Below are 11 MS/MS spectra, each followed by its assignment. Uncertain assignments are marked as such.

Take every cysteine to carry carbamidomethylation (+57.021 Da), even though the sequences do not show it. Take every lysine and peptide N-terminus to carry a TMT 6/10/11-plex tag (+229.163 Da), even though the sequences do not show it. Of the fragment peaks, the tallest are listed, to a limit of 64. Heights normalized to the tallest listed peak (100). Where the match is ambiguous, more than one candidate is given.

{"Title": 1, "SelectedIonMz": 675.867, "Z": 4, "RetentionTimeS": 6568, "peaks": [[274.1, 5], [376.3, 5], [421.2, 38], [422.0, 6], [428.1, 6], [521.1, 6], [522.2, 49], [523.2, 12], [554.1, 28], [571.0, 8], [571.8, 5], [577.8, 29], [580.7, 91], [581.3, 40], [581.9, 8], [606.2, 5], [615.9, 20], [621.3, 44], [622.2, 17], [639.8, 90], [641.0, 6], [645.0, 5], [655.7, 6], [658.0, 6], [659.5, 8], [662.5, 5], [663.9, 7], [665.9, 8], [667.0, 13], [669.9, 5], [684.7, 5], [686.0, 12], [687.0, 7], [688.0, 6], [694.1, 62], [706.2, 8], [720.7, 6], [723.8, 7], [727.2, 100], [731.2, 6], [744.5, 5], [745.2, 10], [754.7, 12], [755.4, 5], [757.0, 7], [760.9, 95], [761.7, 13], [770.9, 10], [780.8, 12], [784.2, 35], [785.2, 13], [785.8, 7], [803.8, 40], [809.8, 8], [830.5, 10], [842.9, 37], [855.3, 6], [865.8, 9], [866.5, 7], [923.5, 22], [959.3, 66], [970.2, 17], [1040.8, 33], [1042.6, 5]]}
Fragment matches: y2 +VR at 274.1; y3 +F at 421.2; y4 +T at 522.2; y5 +V at 621.3; y6 +Y at 784.2; y7 +A at 855.3; y7++ at 428.1; y8 +D at 970.2; y10++ +VA at 571.0; y12++ +MD at 694.1; y14++ +PG at 770.9; b4 at 706.2; b6++ +PK at 580.7; b8++ +PG at 658.0; b10++ +MD at 780.8; b11++ +V at 830.5; b12++ +A at 865.8; b13++ +D at 923.5; b14++ +A at 959.3; b15++ +Y at 1040.8; y3 isotope at 422.0; y4 isotope at 523.2; y5 isotope at 622.2; y6 isotope at 785.2
Possible identities: {"YVDVPKPGMDVADAYVTFVR": "99%"}

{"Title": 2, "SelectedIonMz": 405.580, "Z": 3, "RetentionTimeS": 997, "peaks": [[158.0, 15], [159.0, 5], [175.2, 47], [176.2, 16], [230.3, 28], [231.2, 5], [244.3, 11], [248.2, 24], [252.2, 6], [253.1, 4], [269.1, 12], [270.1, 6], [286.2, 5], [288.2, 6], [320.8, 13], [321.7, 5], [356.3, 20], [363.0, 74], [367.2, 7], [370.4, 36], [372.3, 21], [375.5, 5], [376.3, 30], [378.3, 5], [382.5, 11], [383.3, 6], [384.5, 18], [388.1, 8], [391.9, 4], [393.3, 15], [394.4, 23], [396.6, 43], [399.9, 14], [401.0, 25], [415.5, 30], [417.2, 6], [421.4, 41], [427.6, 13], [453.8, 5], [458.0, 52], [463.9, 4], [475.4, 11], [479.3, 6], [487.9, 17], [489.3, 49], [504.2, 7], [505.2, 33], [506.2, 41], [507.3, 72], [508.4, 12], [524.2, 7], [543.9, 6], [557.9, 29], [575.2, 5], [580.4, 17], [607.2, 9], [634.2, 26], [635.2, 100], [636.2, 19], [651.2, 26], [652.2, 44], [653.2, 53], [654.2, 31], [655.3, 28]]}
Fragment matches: y1 +K at 376.3; y2 +Q at 504.2; y3++ +A at 288.2; y5++ +PQ at 401.0; y6++ +N at 458.0; b4++ at 320.8; b5++ +A at 356.3; precursor-H2O+++ at 399.9
Possible identities: {"ANPQAQK": "85%", "none of these": "15%"}

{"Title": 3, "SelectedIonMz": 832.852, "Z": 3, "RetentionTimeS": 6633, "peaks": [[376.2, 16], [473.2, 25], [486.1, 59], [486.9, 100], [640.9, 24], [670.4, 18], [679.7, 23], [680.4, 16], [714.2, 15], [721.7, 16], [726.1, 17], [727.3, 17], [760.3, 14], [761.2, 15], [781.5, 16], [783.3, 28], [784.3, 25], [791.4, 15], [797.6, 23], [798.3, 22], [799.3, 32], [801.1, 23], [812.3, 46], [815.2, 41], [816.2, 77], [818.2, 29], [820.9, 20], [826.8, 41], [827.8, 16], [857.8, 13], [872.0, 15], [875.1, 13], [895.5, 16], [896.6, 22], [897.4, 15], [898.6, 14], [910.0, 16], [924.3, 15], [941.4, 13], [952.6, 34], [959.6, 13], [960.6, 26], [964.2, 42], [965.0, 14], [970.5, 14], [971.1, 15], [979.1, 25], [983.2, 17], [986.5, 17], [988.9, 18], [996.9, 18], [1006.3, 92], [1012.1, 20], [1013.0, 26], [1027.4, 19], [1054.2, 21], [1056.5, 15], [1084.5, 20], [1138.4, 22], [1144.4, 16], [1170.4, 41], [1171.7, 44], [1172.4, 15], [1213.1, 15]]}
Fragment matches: y4 at 486.1; y6++ +KE at 486.9; y8 +GD at 1144.4; y10++ +TL at 679.7; y12++ +LE at 801.1; y13++ +L at 857.8; y15++ +LL at 970.5; y16++ +L at 1027.4; b4 at 670.4; b5 +L at 783.3; b6 +L at 896.6; b8 +LE at 1138.4; b13++ at 941.4; b14++ +E at 1006.3; precursor-H2O+++ at 826.8; b6 isotope at 897.4
Possible identities: {"TILLLLLETLGDKEPTIR": "99%"}

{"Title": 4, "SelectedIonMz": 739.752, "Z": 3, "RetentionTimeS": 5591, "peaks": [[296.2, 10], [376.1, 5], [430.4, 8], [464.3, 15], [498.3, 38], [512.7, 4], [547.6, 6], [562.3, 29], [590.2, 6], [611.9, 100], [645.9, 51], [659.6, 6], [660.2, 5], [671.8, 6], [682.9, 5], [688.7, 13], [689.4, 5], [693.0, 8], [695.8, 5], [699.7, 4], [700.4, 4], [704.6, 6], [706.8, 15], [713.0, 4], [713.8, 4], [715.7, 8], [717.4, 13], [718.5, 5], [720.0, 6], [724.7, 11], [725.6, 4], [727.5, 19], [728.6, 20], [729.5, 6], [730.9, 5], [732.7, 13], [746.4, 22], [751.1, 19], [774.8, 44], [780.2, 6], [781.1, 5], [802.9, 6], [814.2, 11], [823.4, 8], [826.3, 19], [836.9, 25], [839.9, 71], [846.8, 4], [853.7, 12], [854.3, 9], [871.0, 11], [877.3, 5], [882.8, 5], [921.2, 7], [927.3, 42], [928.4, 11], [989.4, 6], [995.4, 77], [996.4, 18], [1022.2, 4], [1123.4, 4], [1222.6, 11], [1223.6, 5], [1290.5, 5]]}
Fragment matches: y10 at 995.4; y10++ at 498.3; y11++ +V at 547.6; y13 +PV at 1290.5; y13++ at 645.9; b6 at 814.2; b7 +L at 927.3; b7++ at 464.3; b9 +PV at 1123.4; b9++ at 562.3; b10 +V at 1222.6; b10++ at 611.9; b11++ +P at 660.2; b19++ at 1022.2; b7 isotope at 928.4; y10 isotope at 996.4; b10 isotope at 1223.6
Possible identities: {"DAGLDLLPVVPPANGVEGVR": "60%", "none of these": "40%"}

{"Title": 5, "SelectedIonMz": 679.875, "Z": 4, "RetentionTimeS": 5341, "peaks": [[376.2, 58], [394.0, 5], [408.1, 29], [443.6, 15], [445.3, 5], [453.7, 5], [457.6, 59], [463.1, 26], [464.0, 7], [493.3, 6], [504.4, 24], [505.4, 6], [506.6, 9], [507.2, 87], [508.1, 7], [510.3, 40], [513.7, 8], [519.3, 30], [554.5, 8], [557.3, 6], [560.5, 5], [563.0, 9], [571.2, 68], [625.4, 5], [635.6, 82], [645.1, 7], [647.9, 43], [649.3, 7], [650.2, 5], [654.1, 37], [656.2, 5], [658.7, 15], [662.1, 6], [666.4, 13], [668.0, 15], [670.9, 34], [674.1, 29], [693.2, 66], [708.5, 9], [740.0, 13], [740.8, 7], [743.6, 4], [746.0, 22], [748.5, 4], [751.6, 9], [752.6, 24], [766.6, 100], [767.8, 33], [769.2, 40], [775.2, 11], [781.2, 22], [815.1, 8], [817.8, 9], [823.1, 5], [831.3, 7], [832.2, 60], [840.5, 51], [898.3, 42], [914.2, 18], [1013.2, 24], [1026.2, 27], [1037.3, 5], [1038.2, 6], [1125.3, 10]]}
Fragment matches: y1 +K at 376.2; y15++ at 840.5; b15++ at 817.8; y2-H2O at 445.3; a6 at 708.5; y2 or b8++ at 463.1
Possible identities: {"GPTGPPSTLPLGTQTSSGSSTLSK": "60%", "none of these": "40%"}

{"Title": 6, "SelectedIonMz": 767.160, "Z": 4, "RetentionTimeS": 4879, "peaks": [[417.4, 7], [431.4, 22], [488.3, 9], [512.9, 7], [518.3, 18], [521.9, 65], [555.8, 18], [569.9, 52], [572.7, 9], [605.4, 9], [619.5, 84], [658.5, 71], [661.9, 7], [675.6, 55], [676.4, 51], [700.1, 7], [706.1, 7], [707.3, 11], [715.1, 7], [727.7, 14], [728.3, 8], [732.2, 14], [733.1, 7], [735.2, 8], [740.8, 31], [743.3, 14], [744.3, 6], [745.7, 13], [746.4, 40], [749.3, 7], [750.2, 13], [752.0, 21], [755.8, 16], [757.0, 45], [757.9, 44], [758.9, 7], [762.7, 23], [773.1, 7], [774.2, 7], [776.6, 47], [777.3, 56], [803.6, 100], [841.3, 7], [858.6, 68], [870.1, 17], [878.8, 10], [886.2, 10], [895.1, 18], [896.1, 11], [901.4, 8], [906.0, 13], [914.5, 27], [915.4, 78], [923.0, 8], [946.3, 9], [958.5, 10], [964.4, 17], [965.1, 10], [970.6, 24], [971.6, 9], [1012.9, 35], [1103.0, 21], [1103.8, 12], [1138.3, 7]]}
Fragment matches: y5 at 658.5; y8++ +RLD at 521.9; y12++ at 728.3; y13++ +P at 777.3; y14++ +Y at 858.6; y15++ +L at 915.4; y19++ at 1103.0; b5++ at 431.4; b7++ +GG at 488.3; b8++ +Y at 569.9; b9++ +V at 619.5; b13++ at 870.1; b16++ +IGD at 1012.9; b19+++ +RLD at 803.6; b6-NH3 at 901.4; b7-NH3 at 958.5; precursor-H2O++++ at 762.7
Possible identities: {"RFQAEGGYVLYPQIGDRLDLLCPR": "99%"}

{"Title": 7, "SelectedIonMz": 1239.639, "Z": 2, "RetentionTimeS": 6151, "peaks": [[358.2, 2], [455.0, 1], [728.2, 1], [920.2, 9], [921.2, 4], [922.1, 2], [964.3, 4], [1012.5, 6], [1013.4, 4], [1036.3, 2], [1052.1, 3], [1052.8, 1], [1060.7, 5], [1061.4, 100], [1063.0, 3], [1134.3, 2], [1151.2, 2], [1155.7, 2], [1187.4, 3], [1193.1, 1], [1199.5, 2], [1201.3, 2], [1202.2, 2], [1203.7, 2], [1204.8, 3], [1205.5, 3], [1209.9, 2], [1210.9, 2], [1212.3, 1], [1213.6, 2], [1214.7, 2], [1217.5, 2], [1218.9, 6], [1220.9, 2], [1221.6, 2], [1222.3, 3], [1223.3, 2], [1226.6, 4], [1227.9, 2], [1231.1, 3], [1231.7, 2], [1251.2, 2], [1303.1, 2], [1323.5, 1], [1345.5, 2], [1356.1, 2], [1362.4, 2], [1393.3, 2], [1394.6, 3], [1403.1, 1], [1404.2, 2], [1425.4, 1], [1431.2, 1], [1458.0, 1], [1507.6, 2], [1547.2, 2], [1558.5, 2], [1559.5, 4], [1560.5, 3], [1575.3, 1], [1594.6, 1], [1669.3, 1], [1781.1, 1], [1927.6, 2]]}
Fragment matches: y8 at 920.2; y16++ at 964.3; y17++ +P at 1012.5; y18++ +P at 1061.4; y18-H2O++ at 1052.1; y8 isotope at 921.2
Possible identities: {"QPPPCYLTAWDSSTFLPLR": "90%"}

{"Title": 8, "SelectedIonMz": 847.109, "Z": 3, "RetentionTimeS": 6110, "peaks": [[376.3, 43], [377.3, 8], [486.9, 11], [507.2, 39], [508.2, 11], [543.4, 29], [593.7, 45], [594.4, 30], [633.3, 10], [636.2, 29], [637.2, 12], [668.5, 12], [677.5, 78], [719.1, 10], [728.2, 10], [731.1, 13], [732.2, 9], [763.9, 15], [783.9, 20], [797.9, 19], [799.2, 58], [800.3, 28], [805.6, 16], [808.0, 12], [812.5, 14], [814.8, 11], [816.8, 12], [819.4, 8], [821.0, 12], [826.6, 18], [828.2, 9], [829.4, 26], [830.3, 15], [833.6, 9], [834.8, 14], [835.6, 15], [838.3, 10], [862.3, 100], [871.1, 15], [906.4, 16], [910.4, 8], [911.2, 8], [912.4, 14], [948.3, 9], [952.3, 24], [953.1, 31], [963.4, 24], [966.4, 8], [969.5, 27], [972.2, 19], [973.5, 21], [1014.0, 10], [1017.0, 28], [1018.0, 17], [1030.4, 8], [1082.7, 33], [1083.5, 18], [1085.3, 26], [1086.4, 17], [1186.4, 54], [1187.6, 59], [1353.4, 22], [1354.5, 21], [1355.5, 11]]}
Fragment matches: y1 +K at 376.3; y2 +M at 507.2; y3 +E at 636.2; y4 +Y at 799.2; y5 +L at 912.4; y10 at 1353.4; y10++ at 677.5; b4 at 731.1; b6 +LQ at 972.2; b7 +L at 1085.3; b8 +T at 1186.4; b8++ at 593.7; b12++ at 763.9; b14++ +TL at 871.1; b15++ +Y at 952.3; b16++ +E at 1017.0; b17++ +M at 1082.7; b9-H2O++ at 633.3; b11++ or y11++ at 728.2; y1 isotope at 377.3; y2 isotope at 508.2; y3 isotope at 637.2; y4 isotope at 800.3; b7 isotope at 1086.4; y10 isotope at 1354.5
Possible identities: {"WDEALQLTPGDATLYEMK": "99%"}

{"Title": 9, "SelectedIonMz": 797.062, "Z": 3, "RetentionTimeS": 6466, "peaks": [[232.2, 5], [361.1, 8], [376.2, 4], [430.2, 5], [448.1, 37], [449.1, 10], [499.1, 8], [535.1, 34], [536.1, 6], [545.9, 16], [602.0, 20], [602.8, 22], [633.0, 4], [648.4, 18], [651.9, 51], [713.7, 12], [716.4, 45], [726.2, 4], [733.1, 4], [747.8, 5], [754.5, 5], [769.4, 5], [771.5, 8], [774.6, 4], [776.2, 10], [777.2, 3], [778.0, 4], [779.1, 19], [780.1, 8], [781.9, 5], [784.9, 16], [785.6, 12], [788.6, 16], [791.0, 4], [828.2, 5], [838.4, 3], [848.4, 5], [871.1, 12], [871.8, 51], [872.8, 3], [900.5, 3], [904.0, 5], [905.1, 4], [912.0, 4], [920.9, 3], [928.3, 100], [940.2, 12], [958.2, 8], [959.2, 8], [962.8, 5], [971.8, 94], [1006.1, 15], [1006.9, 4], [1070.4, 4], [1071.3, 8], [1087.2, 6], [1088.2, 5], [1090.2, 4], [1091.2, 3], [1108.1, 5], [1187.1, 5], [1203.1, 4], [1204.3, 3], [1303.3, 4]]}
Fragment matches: y3 +EGR at 361.1; y4 +S at 448.1; y5 +S at 535.1; y6 +I at 648.4; y8 +YF at 958.2; b2 +SL at 430.2; b5 +DAC at 776.2; b7++ +QW at 545.9; b9++ +LV at 651.9; b10++ +E at 716.4; b12++ +YF at 871.8; b13++ +I at 928.3; b14++ +S at 971.8; b17++ +SEG at 1108.1; b15-H2O++ at 1006.1; y4 isotope at 449.1; y5 isotope at 536.1
Possible identities: {"SLDACQWLVEYFISSEGR": "99%"}

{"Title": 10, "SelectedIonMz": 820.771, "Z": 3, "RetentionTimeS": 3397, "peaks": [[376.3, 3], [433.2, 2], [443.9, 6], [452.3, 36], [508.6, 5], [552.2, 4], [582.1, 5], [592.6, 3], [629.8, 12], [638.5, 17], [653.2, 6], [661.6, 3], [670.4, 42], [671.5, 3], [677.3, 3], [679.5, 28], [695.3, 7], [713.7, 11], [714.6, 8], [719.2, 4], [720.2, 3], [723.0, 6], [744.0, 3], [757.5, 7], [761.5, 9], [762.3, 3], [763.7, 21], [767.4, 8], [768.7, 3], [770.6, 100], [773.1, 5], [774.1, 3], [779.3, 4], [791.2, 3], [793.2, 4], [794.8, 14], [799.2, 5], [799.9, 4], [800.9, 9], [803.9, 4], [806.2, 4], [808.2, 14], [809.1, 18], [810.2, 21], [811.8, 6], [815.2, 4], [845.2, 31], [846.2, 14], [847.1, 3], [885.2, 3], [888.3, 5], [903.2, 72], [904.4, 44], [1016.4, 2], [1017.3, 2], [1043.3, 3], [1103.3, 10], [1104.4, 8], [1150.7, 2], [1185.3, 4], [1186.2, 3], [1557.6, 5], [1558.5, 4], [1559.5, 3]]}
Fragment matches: y2 +GK at 433.2; y5 +GDN at 719.2; y6 +S at 806.2; y7 +P at 903.2; y7++ at 452.3; y8 +L at 1016.4; y8++ at 508.6; y9 +S at 1103.3; y9++ at 552.2; y14++ at 808.2; b6 at 845.2; b8 +PT at 1043.3; b10++ +NT at 629.8; b11++ +V at 679.5; b13 +SL at 1557.6; b13++ at 779.3; y7-H2O at 885.2; b11-H2O++ at 670.4; b12-H2O++ at 713.7; b13-H2O++ at 770.6; b6 isotope at 846.2; y9 isotope at 1104.4; b13 isotope at 1558.5
Possible identities: {"VNSDTVPTNTVSLPSGDNGK": "90%"}

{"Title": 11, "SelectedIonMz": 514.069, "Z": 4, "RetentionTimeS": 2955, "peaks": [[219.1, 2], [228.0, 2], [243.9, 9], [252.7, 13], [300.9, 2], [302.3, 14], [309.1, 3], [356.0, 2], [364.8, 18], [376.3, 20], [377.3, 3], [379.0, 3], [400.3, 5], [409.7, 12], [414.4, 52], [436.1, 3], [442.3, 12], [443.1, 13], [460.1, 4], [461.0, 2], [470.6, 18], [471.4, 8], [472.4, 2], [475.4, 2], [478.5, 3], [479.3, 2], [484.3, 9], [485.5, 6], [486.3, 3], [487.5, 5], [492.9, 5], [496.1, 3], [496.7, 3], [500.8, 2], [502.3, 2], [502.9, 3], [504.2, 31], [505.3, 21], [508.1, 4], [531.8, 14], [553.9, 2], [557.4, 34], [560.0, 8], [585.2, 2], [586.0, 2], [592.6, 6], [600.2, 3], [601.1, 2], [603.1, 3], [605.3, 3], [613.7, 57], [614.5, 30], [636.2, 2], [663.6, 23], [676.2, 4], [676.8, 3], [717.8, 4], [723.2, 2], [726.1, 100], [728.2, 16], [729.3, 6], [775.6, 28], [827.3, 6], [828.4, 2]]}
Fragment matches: y1 +K at 376.3; y2 +Q at 504.2; y2++ at 252.7; y3++ +V at 302.3; y8++ at 557.4; y9++ +L at 613.7; y9+++ at 409.7; y10++ +V at 663.6; b3 +LQE at 600.2; b4 +Q at 728.2; b4++ at 364.8; b5 +V at 827.3; b5++ at 414.4; b11++ at 726.1; b12++ +V at 775.6; y1 isotope at 377.3; b4 isotope at 729.3; b5 isotope at 828.4
Possible identities: {"LQEQVLSRPAVVQK": "99%"}

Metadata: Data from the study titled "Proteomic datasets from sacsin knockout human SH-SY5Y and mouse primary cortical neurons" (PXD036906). Origin (species): Mus musculus. The protease used was trypsin. Fragmentation used: CID. Expect fragment mass errors of up to 0.5 m/z.